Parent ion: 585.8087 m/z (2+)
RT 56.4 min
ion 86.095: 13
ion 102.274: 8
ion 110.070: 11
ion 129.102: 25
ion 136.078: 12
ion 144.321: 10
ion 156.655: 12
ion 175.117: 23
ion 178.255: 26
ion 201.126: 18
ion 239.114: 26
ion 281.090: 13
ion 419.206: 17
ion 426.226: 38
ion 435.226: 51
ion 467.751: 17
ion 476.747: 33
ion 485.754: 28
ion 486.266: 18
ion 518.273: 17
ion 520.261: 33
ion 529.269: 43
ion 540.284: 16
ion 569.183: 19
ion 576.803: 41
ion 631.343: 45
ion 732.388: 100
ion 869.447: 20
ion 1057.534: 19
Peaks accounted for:
86.095	imm(L/I)
110.070	imm(H)
175.117	y(1)
201.126	b(2)
239.114	internal TH
426.226	y(7)-H2O(2+)
435.226	y(7)(2+)
476.747	y(8)-H2O(2+)
485.754	y(8)(2+)
520.261	y(9)-H2O(2+)
529.269	y(9)(2+)
540.284	b(5)
576.803	precursor-H2O(2+)
631.343	y(5)
732.388	y(6)
869.447	y(7)
1057.534	y(9)
Proposed peptide: ISTHTLVEDR (confidence 99%)
Cleavages seen: 6 of 9; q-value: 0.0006; Measured neutral mass: 1169.603 Da; Order not fixed by the main ion series: L6-D9

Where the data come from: Sample details: organism: Saccharomyces cerevisiae. Proteins were proteolysed with trypsin. Precursors were fragmented using HCD.